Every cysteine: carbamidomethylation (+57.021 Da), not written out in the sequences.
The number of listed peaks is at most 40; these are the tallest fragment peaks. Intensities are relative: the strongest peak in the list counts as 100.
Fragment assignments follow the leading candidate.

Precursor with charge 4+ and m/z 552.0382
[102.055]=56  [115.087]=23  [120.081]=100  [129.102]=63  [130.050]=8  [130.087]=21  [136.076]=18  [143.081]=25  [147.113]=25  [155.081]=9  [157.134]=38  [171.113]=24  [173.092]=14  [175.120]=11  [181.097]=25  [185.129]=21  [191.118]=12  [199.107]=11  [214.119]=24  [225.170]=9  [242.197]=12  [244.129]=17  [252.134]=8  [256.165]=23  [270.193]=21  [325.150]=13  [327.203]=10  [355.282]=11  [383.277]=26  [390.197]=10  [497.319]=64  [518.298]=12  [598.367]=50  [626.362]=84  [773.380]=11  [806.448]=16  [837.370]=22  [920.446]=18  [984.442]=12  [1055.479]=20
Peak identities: Imm-E at 102.055, int. AA-CO at 115.087, Imm-F at 120.081, y1-H2O at 129.102, y1-NH3 at 130.087, int. AA at 143.081, y1 at 147.113, int. TA-H2O at 155.081, int. AL-CO at 157.134, int. PT-CO at 171.113, int. TA at 173.092, int. PT-H2O at 181.097, int. AL at 185.129, int. PT at 199.107, int. AAA at 214.119, a2 at 242.197, int. DK at 244.129, int. AAL at 256.165, b2 at 270.193, int. AAAL at 327.203, a3 at 355.282, b3 at 383.277, y3 at 390.197, b4 at 497.319, y4 at 518.298, a5 at 598.367, b5 at 626.362, y7-CH4SO at 773.380, b7-H2O at 806.448, y7 at 837.370, y8-CH4SO at 920.446, y8 at 984.442, y9 at 1055.479
Candidates: {"RIINEPTAAALAFGM(+15.99)DKNEK": "very high"}
PTMs: oxidation on M15
Chemical formula: C95H157N27O31S
Calculated monoisotopic mass: 2204.1260 Da
Mass error: -1.0 ppm
Cleavages seen: 10 of 19
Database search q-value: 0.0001
Protein: Chaperone protein DnaK (dnaK, Q0K757)
Taxon: Cupriavidus necator
Measured neutral mass: 2204.124 Da
Order not fixed by the main ion series: R1-I2, P6-L11, G14-D16, N18-E19

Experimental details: Material from Cupriavidus necator H16 was analysed. Enzyme used for proteolysis: trypsin. Analysis was carried out on Q Exactive HF. The peak lists were processed by MaxQuant, which moves fragments of known charge to their 1+ m/z.